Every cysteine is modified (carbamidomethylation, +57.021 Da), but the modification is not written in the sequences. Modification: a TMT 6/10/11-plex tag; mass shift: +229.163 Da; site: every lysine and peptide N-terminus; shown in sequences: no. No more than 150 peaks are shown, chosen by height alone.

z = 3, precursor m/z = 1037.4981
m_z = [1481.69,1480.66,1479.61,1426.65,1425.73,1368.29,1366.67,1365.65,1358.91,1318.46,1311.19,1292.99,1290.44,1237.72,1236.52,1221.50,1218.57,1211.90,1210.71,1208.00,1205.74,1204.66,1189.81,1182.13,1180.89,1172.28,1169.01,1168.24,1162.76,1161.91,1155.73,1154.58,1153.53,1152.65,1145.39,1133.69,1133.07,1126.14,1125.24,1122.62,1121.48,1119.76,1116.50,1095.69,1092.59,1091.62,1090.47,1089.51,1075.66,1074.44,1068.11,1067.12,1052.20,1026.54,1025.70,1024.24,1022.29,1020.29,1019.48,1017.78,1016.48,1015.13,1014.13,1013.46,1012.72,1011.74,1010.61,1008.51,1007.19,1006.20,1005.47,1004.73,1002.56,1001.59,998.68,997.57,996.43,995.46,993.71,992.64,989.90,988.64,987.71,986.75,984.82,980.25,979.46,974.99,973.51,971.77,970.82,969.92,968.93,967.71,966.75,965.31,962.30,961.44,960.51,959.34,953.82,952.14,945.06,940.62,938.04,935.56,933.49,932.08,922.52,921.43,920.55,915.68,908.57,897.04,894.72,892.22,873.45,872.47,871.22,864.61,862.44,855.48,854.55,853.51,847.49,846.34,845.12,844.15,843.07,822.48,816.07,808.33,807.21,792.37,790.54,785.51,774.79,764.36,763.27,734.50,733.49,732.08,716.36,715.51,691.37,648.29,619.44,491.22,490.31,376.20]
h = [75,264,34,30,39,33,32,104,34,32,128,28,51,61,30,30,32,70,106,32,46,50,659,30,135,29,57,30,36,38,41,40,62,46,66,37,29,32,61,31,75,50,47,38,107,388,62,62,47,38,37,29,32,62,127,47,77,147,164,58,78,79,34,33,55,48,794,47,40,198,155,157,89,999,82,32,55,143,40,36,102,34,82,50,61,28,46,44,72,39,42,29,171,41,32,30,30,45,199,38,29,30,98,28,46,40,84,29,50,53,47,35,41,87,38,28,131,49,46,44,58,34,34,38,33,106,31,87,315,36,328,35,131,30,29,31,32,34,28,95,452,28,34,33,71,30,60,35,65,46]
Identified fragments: 490.31 is y2 +NK, 619.44 is y3 +E, 733.49 is y4 +N, 960.51 is y6 +NI, 1091.62 is y7 +M, 1204.66 is y8 +I, 816.07 is y12^2, 873.45 is y13^2 +D, 995.46 is y15^2 +DE, 1210.71 is y20^2, 691.37 is b5, 862.44 is b7 +GN, 933.49 is b8 +A, 1121.48 is b10 +TS, 1236.52 is b11 +D, 1365.65 is b12 +E, 1480.66 is b13 +D, 846.34 is b15^2 +PN, 897.04 is b16^2 +T, 1010.61 is b18^2 +NI, 1189.81 is b21^2 +MNI, 945.06 is b17-H2O^2, 1001.59 is b18-H2O^2, 734.50 is y4 M+1, 961.44 is y6 M+1, 1092.59 is y7 M+1, 1122.62 is b10 M+1, 1205.74 is y8 M+1, 1366.67 is b12 M+1, 1481.69 is b13 M+1
Sequence: SSSSLGNATSDEDPNTNIMNINENK
Confidence in the match: 0.99
Elemental formula: C120[13C]8H210N34[15N]2O51S | Theoretical neutral mass: 3109.4875 Da | Share of listed intensity explained: 47% | Bond coverage: 15 of 24 | Species: Homo sapiens | Neutral mass: 3109.472 Da | Stretches of unproven order: S1-L5, G6-N7, T9-S10, P14-N15, N20-I21, N24-K25

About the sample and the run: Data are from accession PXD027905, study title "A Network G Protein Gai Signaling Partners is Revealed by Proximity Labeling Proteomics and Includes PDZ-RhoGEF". Source organism: Homo sapiens. Cleavage enzyme: trypsin. Acquisition: CID on Orbitrap Fusion. Fragment m/z values are accurate only to about 0.5.